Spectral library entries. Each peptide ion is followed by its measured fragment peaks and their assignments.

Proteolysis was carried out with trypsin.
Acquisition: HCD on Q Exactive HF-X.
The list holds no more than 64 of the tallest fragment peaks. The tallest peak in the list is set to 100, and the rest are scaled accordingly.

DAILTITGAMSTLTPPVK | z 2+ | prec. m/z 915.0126
129.102/5 y1-H2O, 130.086/3 y1-NH3, 136.075/6, 147.112/6 y1,
159.076/3 a2, 169.134/2 internal PV-CO, 175.119/3, 183.149/3,
187.071/10 b2, 187.142/4 internal LT-CO, 197.127/4 internal PV, 199.107/2 internal TP,
211.143/6, 215.139/12 internal LT, 227.102/3, 227.174/2 internal IL,
272.159/5 a3, 294.181/3 internal PPV, 296.196/3, 300.155/45 b3,
304.983/4, 310.213/12, 312.155/3, 312.190/9 internal LTP,
343.233/7 y3, 344.199/3, 383.191/14, 401.201/7,
413.242/10 b4, 422.275/3 y4-H2O, 425.236/2, 440.286/100 y4,
440.356/4, 441.242/6, 474.330/2, 496.276/28 b5-H2O,
514.284/9 b5, 526.341/3, 541.332/8 y5, 554.336/15,
605.363/3, 609.360/9 b6-H2O, 644.310/3, 654.422/3 y6,
667.413/5, 693.980/2, 725.376/3, 745.352/3,
755.458/3 y7, 768.453/2, 838.468/3 b9-H2O, 842.498/10 y8,
856.461/4 b9, 858.440/3, 973.540/9 y9, 1044.561/6 y10,
1101.600/21 y11, 1103.574/3, 1143.631/2, 1202.643/29 y12,
1315.728/10 y13, 1416.763/12 y14, 1417.785/9, 1529.830/4
Reliability: 0.99

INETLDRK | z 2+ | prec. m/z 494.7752
70.066/34, 72.081/19, 74.061/8 imm. T, 84.045/16 imm. E-H2O,
84.081/21 imm. K-NH3, 86.091/6, 86.097/100 imm. L/I, 87.056/8 imm. N,
101.071/8, 102.055/8 imm. E, 104.017/15, 110.072/18,
116.071/8, 120.081/5, 124.039/5, 129.066/7,
129.102/33 y1-H2O, 130.087/13 y1-NH3, 133.043/7, 136.076/16,
143.082/7, 143.118/7, 147.113/22 y1, 166.060/4,
171.076/4, 171.113/9, 175.119/18, 183.113/7,
185.165/9, 200.139/7 a2, 201.123/5, 204.133/5,
211.107/7 b2-NH3, 212.104/4, 215.554/33, 228.134/13 b2,
229.118/7, 232.141/4, 239.115/4, 244.094/6,
251.149/8, 272.172/4, 303.215/7 y2, 304.992/5,
367.714/4, 372.206/6 y6-H2O++, 405.706/4, 418.241/5 y3,
420.228/4, 438.234/15 y7++, 438.729/5, 444.225/4,
477.203/4, 486.261/9 precursor-NH3++, 531.324/6 y4, 546.285/5,
632.370/14 y5, 743.404/4 y6-H2O, 761.414/16 y6, 777.381/6,
858.432/5 y7-NH3, 868.339/4, 875.453/13 y7, 886.433/5
Reliability: 0.99

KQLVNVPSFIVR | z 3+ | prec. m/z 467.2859
102.055/7, 104.053/10, 110.071/13, 113.071/5,
120.081/61 b2-H2O++, 123.117/5, 129.102/49, 130.065/5,
130.086/6, 136.076/36, 147.112/16, 157.096/17 internal PS-CO,
158.092/9 y1-NH3, 159.077/4, 169.097/4, 173.128/14,
175.118/36 y1, 183.149/8, 185.092/10 internal PS, 185.164/8 internal LV-CO,
186.123/6 internal VN-CO, 187.107/5, 199.180/5, 201.124/7,
213.158/6 internal LV, 214.119/5 internal VN, 233.129/6, 233.163/5,
240.134/6 b2-NH3, 242.149/5 internal QL, 249.160/6, 257.160/6 b2,
260.198/4, 274.187/9 y2, 304.984/8, 327.203/7 internal LVN,
332.162/5 internal PSF, 348.191/10 internal SFI, 359.715/39 y6++, 370.244/11 b3,
387.271/11 y3, 398.238/5, 445.250/5, 469.312/15 b4,
477.741/10, 534.344/27 y4, 548.319/6, 566.328/29 b5-NH3,
583.355/41 b5, 603.358/4 y5-H2O, 621.371/57 y5, 631.356/10,
654.417/4, 665.398/7 b6-NH3, 682.427/18 b6, 695.373/7,
700.417/20 y6-H2O, 701.403/7 y6-NH3, 718.424/100 y6, 733.369/7,
837.406/4, 954.468/6, 955.471/7, 1447.272/4
Reliability: 0.99